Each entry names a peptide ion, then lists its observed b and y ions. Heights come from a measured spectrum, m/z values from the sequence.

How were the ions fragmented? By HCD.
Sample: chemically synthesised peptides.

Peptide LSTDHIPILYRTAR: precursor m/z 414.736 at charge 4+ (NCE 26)
mz[677.883]=0.08 (y11^2+)
mz[620.370]=0.08 (y10^2+)
mz[554.257]=0.16 (b5)
mz[551.840]=0.16 (y9^2+)
mz[514.951]=0.76 (y13^3+)
mz[495.298]=1.00 (y8^2+)
mz[485.940]=0.15 (y12^3+)
mz[452.258]=0.07 (y11^3+)
mz[446.772]=0.04 (y7^2+)
mz[413.916]=0.12 (y10^3+)
mz[390.230]=0.04 (y6^2+)
mz[330.535]=0.07 (y8^3+)
mz[277.632]=0.02 (b5^2+)
mz[201.123]=0.04 (b2)
mz[175.119]=0.02 (y1)

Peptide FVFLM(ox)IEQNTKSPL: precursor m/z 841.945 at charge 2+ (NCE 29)
mz[1454.735]=0.20 (b12)
mz[1436.745]=0.10 (y12)
mz[1289.677]=0.07 (y11)
mz[1239.608]=0.06 (b10)
mz[1176.593]=0.13 (y10)
mz[1138.560]=0.04 (b9)
mz[1029.557]=0.10 (y9)
mz[1024.517]=0.05 (b8)
mz[916.473]=0.10 (y8)
mz[896.459]=0.05 (b7)
mz[787.431]=0.05 (y7)
mz[768.411]=0.03 (y13^2+)
mz[767.416]=0.09 (b6)
mz[718.876]=0.04 (y12^2+)
mz[659.372]=0.04 (y6)
mz[654.332]=0.13 (b5)
mz[545.329]=0.03 (y5)
mz[507.297]=0.06 (b4)
mz[444.282]=0.10 (y4)
mz[394.213]=0.22 (b3)
mz[316.187]=0.24 (y3)
mz[247.144]=0.34 (b2)
mz[229.155]=1.00 (y2)
mz[132.102]=0.02 (y1)

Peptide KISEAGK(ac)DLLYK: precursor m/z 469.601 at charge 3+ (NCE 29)
mz[1097.620]=0.04 (b10)
mz[984.536]=0.11 (b9)
mz[949.535]=0.05 (y8)
mz[878.498]=0.24 (y7)
mz[871.452]=0.30 (b8)
mz[821.477]=0.16 (y6)
mz[756.425]=0.06 (b7)
mz[651.371]=1.00 (y5)
mz[586.320]=0.16 (b6)
mz[536.344]=0.29 (y4)
mz[529.298]=0.18 (b5)
mz[475.271]=0.02 (y8^2+)
mz[458.261]=0.33 (b4)
mz[439.753]=0.05 (y7^2+)
mz[436.230]=0.05 (b8^2+)
mz[423.260]=0.38 (y3)
mz[411.242]=0.15 (y6^2+)
mz[378.716]=0.02 (b7^2+)
mz[329.218]=0.05 (b3)
mz[310.176]=0.71 (y2)
mz[265.153]=0.02 (b5^2+)
mz[242.186]=0.07 (b2)
mz[147.113]=0.40 (y1)

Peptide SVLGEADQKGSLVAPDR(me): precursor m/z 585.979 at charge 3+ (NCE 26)
mz[1185.611]=0.02 (b12)
mz[1084.611]=0.01 (y10)
mz[1072.527]=0.03 (b11)
mz[985.495]=0.02 (b10)
mz[956.552]=0.02 (y9)
mz[828.457]=0.09 (y8)
mz[785.415]=1.00 (y15^2+)
mz[771.436]=0.02 (y7)
mz[728.873]=0.88 (y14^2+)
mz[700.362]=0.15 (y13^2+)
mz[684.404]=0.03 (y6)
mz[635.841]=0.21 (y12^2+)
mz[600.323]=0.08 (y11^2+)
mz[593.309]=0.01 (b12^2+)
mz[571.320]=0.17 (y5)
mz[557.293]=0.01 (b6)
mz[542.809]=0.06 (y10^2+)
mz[536.767]=0.02 (b11^2+)
mz[478.780]=0.01 (y9^2+)
mz[472.251]=0.22 (y4)
mz[401.214]=0.16 (y3)
mz[357.213]=0.02 (b4)
mz[300.192]=0.07 (b3)
mz[286.164]=0.01 (y5^2+)
mz[236.629]=0.02 (y4^2+)
mz[201.111]=0.02 (y3^2+)
mz[189.135]=0.03 (y1)
mz[187.108]=0.31 (b2)

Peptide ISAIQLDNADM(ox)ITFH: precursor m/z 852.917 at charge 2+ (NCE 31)
mz[1504.710]=0.04 (y13)
mz[1433.673]=0.05 (y12)
mz[1320.589]=0.31 (y11)
mz[1192.530]=0.65 (y10)
mz[1079.446]=0.69 (y9)
mz[964.419]=0.31 (y8)
mz[926.494]=0.04 (b9)
mz[850.376]=0.20 (y7)
mz[779.339]=0.29 (y6)
mz[741.414]=0.04 (b7)
mz[717.340]=0.04 (y12^2+)
mz[664.312]=0.25 (y5)
mz[660.798]=0.05 (y11^2+)
mz[626.387]=0.05 (b6)
mz[517.277]=0.18 (y4)
mz[513.303]=0.31 (b5)
mz[404.193]=0.55 (y3)
mz[385.245]=0.33 (b4)
mz[303.145]=0.33 (y2)
mz[272.160]=1.00 (b3)
mz[201.123]=0.20 (b2)
mz[156.077]=0.62 (y1)

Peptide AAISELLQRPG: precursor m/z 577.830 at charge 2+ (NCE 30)
mz[1012.579]=0.11 (y9)
mz[982.568]=0.15 (b9)
mz[899.495]=1.00 (y8)
mz[826.467]=0.01 (b8)
mz[812.462]=0.33 (y7)
mz[698.408]=0.03 (b7)
mz[683.420]=0.51 (y6)
mz[585.324]=0.12 (b6)
mz[570.336]=0.62 (y5)
mz[542.311]=0.01 (y10^2+)
mz[540.314]=0.03 (b10^2+)
mz[506.793]=0.04 (y9^2+)
mz[491.788]=0.02 (b9^2+)
mz[472.240]=0.16 (b5)
mz[457.252]=0.49 (y4)
mz[450.251]=0.01 (y8^2+)
mz[406.735]=0.01 (y7^2+)
mz[343.198]=0.12 (b4)
mz[342.214]=0.02 (y6^2+)
mz[329.193]=0.36 (y3)
mz[256.166]=0.22 (b3)
mz[173.092]=0.31 (y2)
mz[143.081]=0.15 (b2)

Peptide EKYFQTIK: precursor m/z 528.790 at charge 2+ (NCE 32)
mz[927.530]=0.02 (y7)
mz[910.467]=0.01 (b7)
mz[799.435]=1.00 (y6)
mz[797.383]=0.02 (b6)
mz[696.335]=0.02 (b5)
mz[636.372]=0.52 (y5)
mz[568.277]=0.02 (b4)
mz[489.303]=0.20 (y4)
mz[464.269]=0.18 (y7^2+)
mz[421.208]=0.09 (b3)
mz[361.245]=0.20 (y3)
mz[260.197]=0.09 (y2)
mz[258.145]=0.05 (b2)
mz[147.113]=0.29 (y1)